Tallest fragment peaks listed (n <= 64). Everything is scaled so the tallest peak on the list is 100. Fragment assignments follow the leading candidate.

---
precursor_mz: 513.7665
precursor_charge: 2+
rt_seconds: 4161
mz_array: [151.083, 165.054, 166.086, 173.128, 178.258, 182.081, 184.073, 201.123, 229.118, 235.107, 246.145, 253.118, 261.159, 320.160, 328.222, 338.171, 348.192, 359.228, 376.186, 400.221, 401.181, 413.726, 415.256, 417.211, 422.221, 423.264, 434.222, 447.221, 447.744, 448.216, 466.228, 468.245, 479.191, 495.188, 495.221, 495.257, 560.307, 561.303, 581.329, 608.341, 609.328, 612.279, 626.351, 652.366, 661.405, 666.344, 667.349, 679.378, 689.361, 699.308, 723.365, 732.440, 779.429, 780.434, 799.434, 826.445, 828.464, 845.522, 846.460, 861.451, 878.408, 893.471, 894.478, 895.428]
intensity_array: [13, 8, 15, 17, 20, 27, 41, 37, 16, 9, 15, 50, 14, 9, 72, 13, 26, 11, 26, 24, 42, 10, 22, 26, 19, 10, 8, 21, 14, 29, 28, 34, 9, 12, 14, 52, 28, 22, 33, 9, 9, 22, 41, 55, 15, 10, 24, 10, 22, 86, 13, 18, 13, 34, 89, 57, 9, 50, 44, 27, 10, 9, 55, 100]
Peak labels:
  328.222 y(3)
  415.256 y(4)
  626.351 y(6)
  401.181 b(3)
  612.279 b(5)
  699.308 b(6)
  895.428 b(8)
  608.341 y(6)-18
  609.328 y(6)-17
  723.365 y(7)-18
  878.408 b(8)-17
  495.257 int(PNSPV)
Candidate: WVDPNSPVL
Estimated probability: 0.99
Other contenders: none close
PTMs: none; Molecular formula: C48H71N11O14; Explained intensity: 28%; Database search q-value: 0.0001; Precursor neutral mass: 1025.518 Da
Apparently also in the isolation window: LPQPTEINL/2 at m/z 512.79, with y(2) 246.145, y(3) 359.228, b(6) 666.344, b(7) 779.429, b(8) 893.471

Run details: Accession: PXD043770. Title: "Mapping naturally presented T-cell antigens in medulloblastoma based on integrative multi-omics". Organism(s): Homo sapiens. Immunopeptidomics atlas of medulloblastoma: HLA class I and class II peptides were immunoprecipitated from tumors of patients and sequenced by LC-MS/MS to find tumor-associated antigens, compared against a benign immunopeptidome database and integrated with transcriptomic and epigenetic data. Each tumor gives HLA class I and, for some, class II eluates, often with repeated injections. Sample conditions: material: brain tumor tissue; clinical group: medulloblastoma; extract: HLA class I immunoprecipitation (W6/32). Data were acquired on peptides that had not been treated with a protease. Run on Orbitrap Fusion Lumos, fragmented with CID.